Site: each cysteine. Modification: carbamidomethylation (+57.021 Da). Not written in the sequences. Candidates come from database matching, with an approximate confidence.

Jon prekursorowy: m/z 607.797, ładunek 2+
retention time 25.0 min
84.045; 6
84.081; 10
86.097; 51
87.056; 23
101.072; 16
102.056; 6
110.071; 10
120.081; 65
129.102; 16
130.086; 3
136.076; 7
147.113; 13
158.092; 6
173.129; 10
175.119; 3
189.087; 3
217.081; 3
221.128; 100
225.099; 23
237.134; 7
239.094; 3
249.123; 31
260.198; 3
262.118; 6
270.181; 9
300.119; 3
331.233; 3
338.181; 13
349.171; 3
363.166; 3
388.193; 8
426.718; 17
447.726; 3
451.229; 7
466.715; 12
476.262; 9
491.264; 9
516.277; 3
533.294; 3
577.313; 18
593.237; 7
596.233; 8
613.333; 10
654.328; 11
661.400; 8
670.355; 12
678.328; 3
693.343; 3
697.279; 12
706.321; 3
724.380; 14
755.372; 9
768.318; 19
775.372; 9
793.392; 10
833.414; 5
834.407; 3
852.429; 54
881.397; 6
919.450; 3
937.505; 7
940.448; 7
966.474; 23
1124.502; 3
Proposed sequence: TFNPTYCALK
Confidence in the match: 0.99
Mods: only the fixed ones; Calculated mass: 1213.5801 Da; From protein: Ubiquitin conjugation factor E4 A (UBE4A, Q14139); Protein positions: 459-468; Species: Homo sapiens; Measured neutral mass: 1213.579 Da; Order not fixed by the main ion series: T1-F2
Marked peaks: 84.081: imm K-NH3; 86.097: imm L/I; 87.056: imm N; 120.081: imm F; 129.102: y1-H2O; 130.086: y1-NH3; 136.076: imm Y; 147.113: y1; 221.128: a2; 249.123: b2; 260.198: y2; 262.118: internal FN; 331.233: y3; 363.166: b3; 426.718: y7 2+; 491.264: y4; 593.237: internal PTYCA; 654.328: y5; 706.321: b6-H2O; 755.372: y6; 852.429: y7; 966.474: y8

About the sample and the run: Sample source (organism): Homo sapiens. Recorded for this sample: run type: fraction series; strain: Hep3B; material: cells; health: hepatocellular carcinoma; method: Q Exactive, data-dependent LC-MS/MS; fraction: fraction 6. Ions fragmented via HCD.